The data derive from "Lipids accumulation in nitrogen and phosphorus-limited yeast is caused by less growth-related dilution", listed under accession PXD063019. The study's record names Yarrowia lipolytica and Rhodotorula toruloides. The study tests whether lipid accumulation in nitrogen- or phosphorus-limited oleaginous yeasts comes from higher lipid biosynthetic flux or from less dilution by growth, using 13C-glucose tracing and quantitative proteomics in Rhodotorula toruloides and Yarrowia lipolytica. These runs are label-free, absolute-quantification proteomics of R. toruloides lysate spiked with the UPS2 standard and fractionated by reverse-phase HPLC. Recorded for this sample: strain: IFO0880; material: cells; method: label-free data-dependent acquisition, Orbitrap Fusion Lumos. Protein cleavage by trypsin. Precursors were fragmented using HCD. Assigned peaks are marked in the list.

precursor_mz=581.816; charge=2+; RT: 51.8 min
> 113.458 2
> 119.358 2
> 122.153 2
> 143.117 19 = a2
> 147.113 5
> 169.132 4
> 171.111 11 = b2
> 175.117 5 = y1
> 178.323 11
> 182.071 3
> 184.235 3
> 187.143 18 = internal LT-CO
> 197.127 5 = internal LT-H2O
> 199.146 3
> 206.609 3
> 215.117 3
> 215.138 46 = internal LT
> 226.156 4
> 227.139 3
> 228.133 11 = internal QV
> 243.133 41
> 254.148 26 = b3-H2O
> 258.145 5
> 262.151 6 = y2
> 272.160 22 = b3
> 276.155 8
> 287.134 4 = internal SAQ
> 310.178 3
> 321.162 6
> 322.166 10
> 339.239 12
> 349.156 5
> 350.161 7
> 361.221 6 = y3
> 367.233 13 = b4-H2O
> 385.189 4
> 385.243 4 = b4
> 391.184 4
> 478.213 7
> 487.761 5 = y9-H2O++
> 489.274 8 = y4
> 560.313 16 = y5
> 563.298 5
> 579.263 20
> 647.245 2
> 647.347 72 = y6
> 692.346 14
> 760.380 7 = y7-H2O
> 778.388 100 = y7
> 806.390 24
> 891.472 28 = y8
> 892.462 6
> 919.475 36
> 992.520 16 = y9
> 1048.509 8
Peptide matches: {"GLTLMSAQVSR": "99%"}
Modifications: none; Chemical formula: C48H87N15O16S; Backbone bonds with an ion: 9 of 10; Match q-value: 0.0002; Precursor neutral mass: 1161.617 Da